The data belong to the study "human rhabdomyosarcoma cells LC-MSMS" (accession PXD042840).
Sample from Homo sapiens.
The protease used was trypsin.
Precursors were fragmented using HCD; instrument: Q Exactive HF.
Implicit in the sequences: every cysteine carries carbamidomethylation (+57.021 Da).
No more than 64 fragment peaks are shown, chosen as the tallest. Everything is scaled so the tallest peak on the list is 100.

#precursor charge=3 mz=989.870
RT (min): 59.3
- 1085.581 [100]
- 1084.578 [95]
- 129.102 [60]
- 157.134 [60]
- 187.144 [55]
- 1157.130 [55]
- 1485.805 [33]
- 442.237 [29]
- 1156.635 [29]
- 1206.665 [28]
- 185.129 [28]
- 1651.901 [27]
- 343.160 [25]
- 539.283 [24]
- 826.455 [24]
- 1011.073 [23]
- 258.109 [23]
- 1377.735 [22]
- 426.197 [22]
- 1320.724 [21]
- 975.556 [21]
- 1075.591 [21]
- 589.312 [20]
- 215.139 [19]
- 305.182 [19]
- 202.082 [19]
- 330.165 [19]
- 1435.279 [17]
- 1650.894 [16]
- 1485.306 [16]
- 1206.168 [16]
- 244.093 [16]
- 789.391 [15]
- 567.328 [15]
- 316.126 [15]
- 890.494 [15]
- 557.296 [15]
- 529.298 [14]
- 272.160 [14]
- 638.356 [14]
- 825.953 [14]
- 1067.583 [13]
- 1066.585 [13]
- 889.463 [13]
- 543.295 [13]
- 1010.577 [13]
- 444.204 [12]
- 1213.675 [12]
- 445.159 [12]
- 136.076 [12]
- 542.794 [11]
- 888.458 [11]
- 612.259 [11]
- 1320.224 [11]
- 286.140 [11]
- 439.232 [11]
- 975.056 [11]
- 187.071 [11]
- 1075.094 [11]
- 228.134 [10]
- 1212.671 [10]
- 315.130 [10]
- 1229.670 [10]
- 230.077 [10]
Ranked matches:
* TLDGGLVYEAGLKPNNLKPVVAEFHGTK [99%]
Formula: C135H215N35O40
Matched intensity: 76%
Bonds covered: 16 of 27
Protein match: Serotransferrin (TF, Q29443)
Location: 79-106
Organism: Bos taurus
Peptide ends: one end was not made by the enzyme
Annotation: {"1085.581": "y10 isotope", "1084.578": "y10", "129.102": "y1-H2O", "187.144": "a2", "1157.130": "y21 2+ isotope", "442.237": "y4", "1156.635": "y21 2+", "1206.665": "y22 2+ isotope", "1651.901": "y15 isotope", "343.160": "LDGG internal", "539.283": "b6-H2O", "826.455": "y15 2+ isotope", "1011.073": "y19 2+ isotope", "258.109": "EAG internal", "426.197": "b5-H2O", "975.556": "y18 2+ isotope", "1075.591": "y20 2+ isotope", "589.312": "y5", "215.139": "b2", "305.182": "y3", "330.165": "b3", "1650.894": "y15", "1206.168": "y22 2+", "789.391": "y7", "567.328": "PNNLK internal", "557.296": "b6", "529.298": "a6", "638.356": "b7-H2O", "825.953": "y15 2+", "1067.583": "y10-H2O isotope", "1066.585": "y10-H2O", "889.463": "y8 isotope", "543.295": "y10 2+ isotope", "1010.577": "y19 2+", "444.204": "b5", "1213.675": "y11 isotope", "136.076": "Y immonium", "542.794": "y10 2+", "888.458": "y8", "286.140": "LDG internal", "439.232": "PNNL internal", "975.056": "y18 2+", "1075.094": "y20 2+", "228.134": "GGL internal", "1212.671": "y11", "230.077": "DGG internal"}